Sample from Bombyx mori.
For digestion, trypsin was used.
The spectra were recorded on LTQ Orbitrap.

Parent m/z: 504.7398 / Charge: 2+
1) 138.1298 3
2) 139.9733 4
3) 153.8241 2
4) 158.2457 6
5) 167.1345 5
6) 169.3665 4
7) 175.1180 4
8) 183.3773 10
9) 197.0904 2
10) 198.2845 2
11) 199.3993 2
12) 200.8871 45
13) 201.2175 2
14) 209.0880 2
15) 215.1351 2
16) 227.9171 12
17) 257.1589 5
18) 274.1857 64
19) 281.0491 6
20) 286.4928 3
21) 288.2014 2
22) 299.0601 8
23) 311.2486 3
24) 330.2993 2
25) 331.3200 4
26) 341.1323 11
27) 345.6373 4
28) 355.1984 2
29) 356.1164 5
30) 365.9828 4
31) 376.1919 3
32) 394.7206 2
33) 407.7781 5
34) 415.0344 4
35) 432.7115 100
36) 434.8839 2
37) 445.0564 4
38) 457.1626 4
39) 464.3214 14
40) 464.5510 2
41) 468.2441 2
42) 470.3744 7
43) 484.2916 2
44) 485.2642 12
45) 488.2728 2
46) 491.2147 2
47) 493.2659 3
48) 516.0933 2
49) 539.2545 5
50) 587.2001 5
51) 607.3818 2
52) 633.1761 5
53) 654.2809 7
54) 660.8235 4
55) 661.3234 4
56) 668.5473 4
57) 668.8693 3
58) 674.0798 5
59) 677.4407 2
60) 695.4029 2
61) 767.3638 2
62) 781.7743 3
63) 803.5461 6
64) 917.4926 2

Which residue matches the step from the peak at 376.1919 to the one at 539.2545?
The separation is 163.0626, consistent with tyrosine (Y) at residue mass 163.0633.

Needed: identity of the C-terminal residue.
Arginine, symbol R.

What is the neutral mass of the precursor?
1007.465 Da, from (m/z − 1.00728) × 2.

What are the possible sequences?
GSPIDYSGGR
Confidence: secure, 99%

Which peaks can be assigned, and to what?
175.12: y1, 355.20: b4, 376.19: y4, 432.71: y8++, 539.25: y5, 654.28: y6, 767.36: y7

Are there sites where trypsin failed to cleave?
Count: 0.

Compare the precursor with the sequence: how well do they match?
The theoretical value, m/z 504.7409, yields a relative error of -2.2 ppm.